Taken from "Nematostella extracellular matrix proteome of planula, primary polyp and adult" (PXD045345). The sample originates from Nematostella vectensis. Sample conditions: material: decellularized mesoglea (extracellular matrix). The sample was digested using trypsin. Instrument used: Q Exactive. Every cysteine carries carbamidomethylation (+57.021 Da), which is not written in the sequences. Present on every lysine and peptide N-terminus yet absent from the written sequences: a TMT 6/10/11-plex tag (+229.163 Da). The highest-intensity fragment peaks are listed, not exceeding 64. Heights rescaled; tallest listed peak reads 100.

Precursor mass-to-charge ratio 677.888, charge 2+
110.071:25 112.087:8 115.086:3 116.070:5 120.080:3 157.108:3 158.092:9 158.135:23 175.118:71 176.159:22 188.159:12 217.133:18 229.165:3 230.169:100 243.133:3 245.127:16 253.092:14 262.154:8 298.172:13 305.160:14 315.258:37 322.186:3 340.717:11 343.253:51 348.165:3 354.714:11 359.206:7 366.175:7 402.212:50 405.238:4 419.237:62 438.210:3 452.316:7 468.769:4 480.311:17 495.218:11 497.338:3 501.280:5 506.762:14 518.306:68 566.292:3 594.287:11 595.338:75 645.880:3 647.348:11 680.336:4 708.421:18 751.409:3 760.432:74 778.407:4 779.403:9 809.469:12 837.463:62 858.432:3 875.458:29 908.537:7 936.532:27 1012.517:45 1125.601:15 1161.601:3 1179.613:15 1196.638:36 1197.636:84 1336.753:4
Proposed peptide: LHDIEVPFR
Estimated confidence: confident
Modified residues: only the fixed ones | Chemical formula: C60[13C]4H100N15[15N]O16 | Calculated mass: 1353.7608 Da | Cleavages seen: 8 of 8 | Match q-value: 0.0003 | Protein: Uncharacterized protein (NEMVEDRAFT_v1g238064, A7RGF1) | Precursor neutral mass: 1353.761 Da
Fragment assignments: {"175.12": "y1", "322.19": "y2", "419.24": "y3", "518.31": "y4", "647.35": "y5", "760.43": "y6", "875.46": "y7", "1012.52": "y8", "506.76": "y8^2", "343.25": "b1", "480.31": "b2", "595.34": "b3", "708.42": "b4", "354.71": "b4^2", "837.46": "b5", "936.53": "b6", "468.77": "b6^2", "157.11": "y1-H2O", "158.09": "y1-NH3", "305.16": "y2-NH3", "402.21": "y3-NH3", "501.28": "y4-NH3", "858.43": "y7-NH3", "315.26": "a1", "452.32": "a2", "809.47": "a5", "908.54": "a6", "217.13": "internal PF-CO", "243.13": "internal IE", "245.13": "internal PF", "253.09": "internal HD", "366.18": "internal HDI", "495.22": "internal HDIE", "110.07": "imm(H)", "112.09": "imm(R-NH3)", "120.08": "imm(F)", "230.17": "whole tag"}